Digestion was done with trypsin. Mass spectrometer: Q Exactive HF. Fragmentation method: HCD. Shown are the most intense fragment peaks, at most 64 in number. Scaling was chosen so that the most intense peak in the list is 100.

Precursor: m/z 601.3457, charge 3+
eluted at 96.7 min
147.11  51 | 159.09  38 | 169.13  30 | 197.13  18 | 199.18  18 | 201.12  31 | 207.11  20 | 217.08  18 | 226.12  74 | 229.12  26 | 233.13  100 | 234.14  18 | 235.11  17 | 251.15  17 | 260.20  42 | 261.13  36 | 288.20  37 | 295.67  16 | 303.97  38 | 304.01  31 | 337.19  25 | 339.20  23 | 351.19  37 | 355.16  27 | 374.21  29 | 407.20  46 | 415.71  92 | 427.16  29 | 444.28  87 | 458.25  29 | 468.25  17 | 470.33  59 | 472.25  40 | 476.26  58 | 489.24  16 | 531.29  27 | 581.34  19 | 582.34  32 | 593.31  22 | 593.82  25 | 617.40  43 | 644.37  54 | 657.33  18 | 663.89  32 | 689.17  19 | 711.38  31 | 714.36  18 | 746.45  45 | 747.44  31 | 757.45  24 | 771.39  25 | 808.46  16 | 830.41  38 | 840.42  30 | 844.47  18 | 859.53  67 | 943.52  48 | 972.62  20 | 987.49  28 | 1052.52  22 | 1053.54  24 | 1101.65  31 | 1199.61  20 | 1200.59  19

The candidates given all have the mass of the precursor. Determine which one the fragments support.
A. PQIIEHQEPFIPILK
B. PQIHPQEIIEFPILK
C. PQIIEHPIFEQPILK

Candidate B.

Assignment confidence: near certain
Fragment ions: 147.11 y1 | 226.12 b2 | 251.15 internal IH | 260.20 y2 | 339.20 b3 | 351.19 b6++ | 355.16 internal PQE | 415.71 b7++ | 458.25 b4-H2O | 468.25 internal PQEI | 470.33 y4 | 472.25 b8++ | 476.26 b4 | 617.40 y5 | 663.89 y11++ | 746.45 y6 | 830.41 b7 | 844.47 y14-NH3++ | 859.53 y7 | 1101.65 y9